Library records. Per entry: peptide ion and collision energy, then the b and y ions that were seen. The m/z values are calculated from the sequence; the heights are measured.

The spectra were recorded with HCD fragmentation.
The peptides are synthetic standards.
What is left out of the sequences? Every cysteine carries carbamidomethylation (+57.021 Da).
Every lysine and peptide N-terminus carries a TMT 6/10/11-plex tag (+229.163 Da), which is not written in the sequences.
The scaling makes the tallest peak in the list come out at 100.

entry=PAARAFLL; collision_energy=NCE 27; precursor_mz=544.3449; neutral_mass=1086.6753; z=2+
  132.102[5] = y1
  245.186[15] = y2
  313.203[2] = b4(2+)
  348.721[6] = b5(2+)
  422.256[39] = b6(2+)
  478.798[100] = b7(2+)
  625.398[2] = b4
  696.435[7] = b5
  843.504[21] = b6
  956.588[5] = b7

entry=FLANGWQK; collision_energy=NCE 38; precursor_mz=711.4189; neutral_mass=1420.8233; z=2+
  376.276[59] = y1
  377.239[100] = b1
  490.323[62] = b2
  504.334[42] = y2
  561.360[39] = b3
  675.403[29] = b4
  690.414[17] = y3
  732.424[34] = b5
  747.435[34] = y4
  861.478[33] = y5
  918.503[17] = b6
  932.515[40] = y6
  1045.599[29] = y7
  1046.562[22] = b7

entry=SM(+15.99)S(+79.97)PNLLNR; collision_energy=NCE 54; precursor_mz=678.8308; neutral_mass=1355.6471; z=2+
  175.119[100] = y1
  289.162[17] = y2
  317.202[58] = b1
  402.246[12] = y3
  464.238[3] = b2
  515.330[7] = y4
  629.373[4] = y5
  726.426[17] = y6

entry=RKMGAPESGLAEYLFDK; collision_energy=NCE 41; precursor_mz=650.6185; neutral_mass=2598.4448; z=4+
  319.689[2] = y3(2+)
  372.268[1] = b2(2+)
  376.276[100] = y1
  386.271[3] = b1
  410.246[3] = b7(3+)
  437.788[2] = b3(2+)
  439.257[4] = b8(3+)
  458.264[19] = b9(3+)
  466.299[2] = b4(2+)
  491.303[70] = y2
  495.959[12] = b10(3+)
  501.818[8] = b5(2+)
  519.638[10] = b11(3+)
  550.344[2] = b6(2+)
  562.652[5] = b12(3+)
  614.865[16] = b7(2+)
  638.371[82] = y3
  658.381[9] = b8(2+)
  686.892[75] = b9(2+)
  743.434[46] = b10(2+)
  751.455[16] = y4
  778.953[37] = b11(2+)
  843.474[49] = b12(2+)
  914.518[4] = y5
  925.006[4] = b13(2+)
  1002.628[2] = b5

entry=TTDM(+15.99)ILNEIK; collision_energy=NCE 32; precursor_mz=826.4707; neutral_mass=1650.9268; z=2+
  331.218[25] = b1
  376.276[77] = y1
  432.266[12] = b2
  489.360[41] = y2
  547.292[100] = b3
  618.402[18] = y3
  661.365[1] = y9(2+)
  694.328[12] = b4
  732.445[37] = y4
  807.412[13] = b5
  845.529[38] = y5
  920.496[9] = b6
  958.613[13] = y6
  1034.539[6] = b7
  1105.649[15] = y7
  1163.582[16] = b8
  1220.676[2] = y8
  1276.666[10] = b9
  1321.724[5] = y9

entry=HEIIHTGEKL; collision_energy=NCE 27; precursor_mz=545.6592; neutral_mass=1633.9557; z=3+
  132.102[4] = y1
  305.182[12] = b3(2+)
  361.724[8] = b4(2+)
  367.229[8] = b1
  430.253[92] = b5(2+)
  457.269[44] = y6(2+)
  480.777[50] = b6(2+)
  489.360[15] = y2
  496.272[29] = b2
  509.288[8] = b7(2+)
  573.809[15] = b8(2+)
  609.356[44] = b3
  618.402[17] = y3
  675.424[73] = y4
  722.440[92] = b4
  776.472[100] = y5
  913.530[17] = y6

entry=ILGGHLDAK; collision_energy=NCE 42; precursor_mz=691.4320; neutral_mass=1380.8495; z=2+
  343.254[72] = b1
  376.276[77] = y1
  447.313[100] = y2
  456.338[33] = b2
  513.360[22] = b3
  562.340[41] = y3
  570.381[32] = b4
  675.424[26] = y4
  707.440[33] = b5
  812.483[15] = y5
  820.524[8] = b6
  869.504[7] = y6
  926.526[17] = y7
  935.551[28] = b7
  1006.588[6] = b8
  1039.610[13] = y8

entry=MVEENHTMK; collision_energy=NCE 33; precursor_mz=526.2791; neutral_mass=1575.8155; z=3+
  361.211[9] = b1
  373.215[20] = y4(2+)
  376.276[41] = y1
  430.237[7] = y5(2+)
  460.279[12] = b2
  485.237[32] = b6(2+)
  494.758[2] = y6(2+)
  507.316[95] = y2
  535.761[22] = b7(2+)
  589.322[24] = b3
  601.281[2] = b8(2+)
  608.364[100] = y3
  608.813[4] = y8(2+)
  718.364[38] = b4
  745.423[5] = y4
  832.407[75] = b5
  859.466[1] = y5
  969.466[2] = b6

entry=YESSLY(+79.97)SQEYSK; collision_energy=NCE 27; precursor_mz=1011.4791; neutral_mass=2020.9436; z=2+
  376.276[46] = y1
  393.234[56] = b1
  463.308[67] = y2
  522.276[100] = b2
  609.308[41] = b3
  626.371[57] = y3
  696.340[37] = b4
  755.414[22] = y4
  809.424[23] = b5
  883.472[13] = y5
  970.504[46] = y6
  1052.454[33] = b6
  1213.534[32] = y7
  1267.545[24] = b8
  1326.618[12] = y8
  1396.587[38] = b9
  1413.650[23] = y9
  1500.682[52] = y10
  1559.650[30] = b10
  1629.725[26] = y11

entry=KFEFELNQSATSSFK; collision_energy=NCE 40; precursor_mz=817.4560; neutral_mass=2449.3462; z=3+
  294.218[6] = b1(2+)
  367.752[6] = b2(2+)
  376.276[37] = y1
  432.273[48] = b3(2+)
  505.807[23] = b4(2+)
  523.344[27] = y2
  570.329[100] = b5(2+)
  587.428[16] = b1
  610.376[29] = y3
  626.871[28] = b6(2+)
  683.892[36] = b7(2+)
  697.408[35] = y4
  734.497[5] = b2
  747.922[11] = b8(2+)
  791.438[4] = b9(2+)
  798.456[32] = y5
  863.539[16] = b3
  869.493[21] = y6
  956.525[23] = y7
  1010.608[10] = b4
  1084.584[4] = y8
  1139.650[25] = b5
  1198.627[4] = y9
  1252.734[6] = b6
  1311.711[1] = y10
  1366.777[8] = b7
  1494.836[1] = b8

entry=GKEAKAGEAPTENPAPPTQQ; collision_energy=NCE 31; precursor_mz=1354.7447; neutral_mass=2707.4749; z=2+
  473.235[3] = y4
  570.288[100] = y5
  738.378[8] = y7
  773.492[2] = b3
  844.529[1] = b4
  852.421[3] = y8
  929.038[6] = b12(2+)
  986.059[22] = b13(2+)
  1034.586[8] = b14(2+)
  1070.104[47] = b15(2+)
  1118.631[2] = b16(2+)
  1179.564[2] = y11
  1201.787[2] = b5
  1217.681[3] = b18(2+)
  1272.824[2] = b6
  1281.710[3] = b19(2+)
  1458.888[5] = b8
  1529.925[7] = b9
  1971.111[2] = b13

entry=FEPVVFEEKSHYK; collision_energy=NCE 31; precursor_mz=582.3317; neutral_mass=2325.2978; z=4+
  338.703[9] = y3(2+)
  374.234[7] = y5(3+)
  376.276[18] = y1
  377.239[4] = b1
  382.219[8] = y4(2+)
  417.248[9] = y6(3+)
  460.263[4] = y7(3+)
  506.281[43] = b2
  509.285[28] = y8(3+)
  539.339[44] = y2
  542.308[19] = y9(3+)
  560.848[15] = y5(2+)
  575.331[2] = y10(3+)
  596.663[12] = b11(3+)
  603.334[17] = b3
  607.682[6] = y11(3+)
  625.369[25] = y6(2+)
  650.696[2] = y12(3+)
  651.017[6] = b12(3+)
  676.398[10] = y3
  689.890[43] = y7(2+)
  702.402[71] = b4
  763.430[100] = y4
  782.445[12] = b9(2+)
  801.471[43] = b5
  812.959[39] = y9(2+)
  825.961[18] = b10(2+)
  862.493[4] = y10(2+)
  894.490[1] = b11(2+)
  911.019[3] = y11(2+)
  948.539[5] = b6
  1077.582[4] = b7
  1206.624[2] = b8